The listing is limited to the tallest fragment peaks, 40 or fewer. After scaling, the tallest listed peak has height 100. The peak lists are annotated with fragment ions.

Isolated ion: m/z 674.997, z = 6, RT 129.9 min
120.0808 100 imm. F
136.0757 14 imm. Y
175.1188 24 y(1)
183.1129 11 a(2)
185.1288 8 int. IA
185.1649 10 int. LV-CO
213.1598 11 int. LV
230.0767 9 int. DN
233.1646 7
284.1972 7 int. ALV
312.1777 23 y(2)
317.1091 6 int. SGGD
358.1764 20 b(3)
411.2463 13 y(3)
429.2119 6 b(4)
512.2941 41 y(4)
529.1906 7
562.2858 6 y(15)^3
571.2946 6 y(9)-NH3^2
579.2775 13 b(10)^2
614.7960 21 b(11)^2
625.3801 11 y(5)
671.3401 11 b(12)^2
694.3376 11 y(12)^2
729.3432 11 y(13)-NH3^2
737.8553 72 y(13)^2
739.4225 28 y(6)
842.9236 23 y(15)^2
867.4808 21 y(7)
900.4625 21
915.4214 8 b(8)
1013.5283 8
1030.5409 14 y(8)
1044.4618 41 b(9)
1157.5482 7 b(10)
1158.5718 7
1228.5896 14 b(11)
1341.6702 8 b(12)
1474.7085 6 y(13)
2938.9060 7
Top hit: [Gln->pyro-Glu]-QVFAENKDEIALVLFGTDGTDNPLSGGDQYQNITVHR
Confidence: very high
Modified residues: cyclisation to pyroglutamate on the N-terminus; Elemental formula: C177H270N48O61; Theoretical neutral mass: 4043.9501 Da; Explained intensity: 92%; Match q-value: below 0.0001; Stretches of unproven order: Q1-F3, E5-D8, V13-N22, P23-L24, G26-Q29

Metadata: The sample analysed here came from Homo sapiens. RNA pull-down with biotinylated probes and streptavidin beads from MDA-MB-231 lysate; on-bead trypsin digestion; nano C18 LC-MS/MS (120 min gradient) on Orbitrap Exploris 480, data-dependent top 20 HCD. Recorded for this sample: strain: MDA-MB-231; material: cell lysate; extract: RNA pull-down with biotinylated antisense probe, on-bead tryptic digest. Proteins were cut into peptides with trypsin. Precursors were fragmented using HCD; instrument: Orbitrap Exploris 480.